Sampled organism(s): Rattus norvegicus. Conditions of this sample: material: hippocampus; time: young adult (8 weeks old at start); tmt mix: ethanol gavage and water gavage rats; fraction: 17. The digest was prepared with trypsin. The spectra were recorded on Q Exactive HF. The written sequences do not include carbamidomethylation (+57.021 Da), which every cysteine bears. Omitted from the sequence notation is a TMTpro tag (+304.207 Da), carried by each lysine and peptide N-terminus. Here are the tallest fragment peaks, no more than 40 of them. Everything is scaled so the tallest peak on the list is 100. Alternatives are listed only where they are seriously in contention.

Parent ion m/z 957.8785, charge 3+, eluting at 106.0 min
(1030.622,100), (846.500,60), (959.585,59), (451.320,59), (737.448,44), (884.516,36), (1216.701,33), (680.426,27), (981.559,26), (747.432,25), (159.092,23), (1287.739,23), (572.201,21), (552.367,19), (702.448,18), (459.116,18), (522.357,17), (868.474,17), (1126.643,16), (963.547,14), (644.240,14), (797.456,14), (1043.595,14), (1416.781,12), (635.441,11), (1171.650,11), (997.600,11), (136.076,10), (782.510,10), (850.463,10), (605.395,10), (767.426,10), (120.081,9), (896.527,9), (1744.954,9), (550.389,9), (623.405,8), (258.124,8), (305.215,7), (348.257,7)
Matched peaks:
m/z 451.320: y1
m/z 522.357: y2
m/z 635.441: y3
m/z 782.510: y4
m/z 797.456: y12++
m/z 767.426: b4
m/z 868.474: b5
m/z 981.559: b6
m/z 850.463: b5-H2O
m/z 963.547: b6-H2O
m/z 348.257: a1
m/z 120.081: imm(F)
m/z 136.076: imm(Y)
m/z 305.215: whole tag
Peptide matches:
- AVYETIPLSPGMGDLLQFIAK 0.90
Modified residues: only the fixed ones
Chemical formula: C121[13C]14H217N25[15N]4O36S
Calculated mass: 2870.6113 Da
Precursor error: +0.8 ppm
Matched intensity: 26%
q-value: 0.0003
Protein: Phosphoethanolamine/phosphocholine phosphatase 1 (Phospho1, G3V6P4)
Location: 149-169
Taxon: Rattus norvegicus
Observed mass: 2870.614 Da
Stretches of unproven order: A1-E4, P7-S9, P10-Q17
Likely also present: ALSGNVIAWAESQIEIFGGATK (3+), giving y2 552.367, y3 623.405, y4 680.426, y5 737.448, b5 747.432, b6 846.500, y6 884.516, b7 959.585, y7 997.600, b8 1030.622, y8 1126.643, b9 1216.701, b10 1287.739, b11 1416.781, b14 1744.954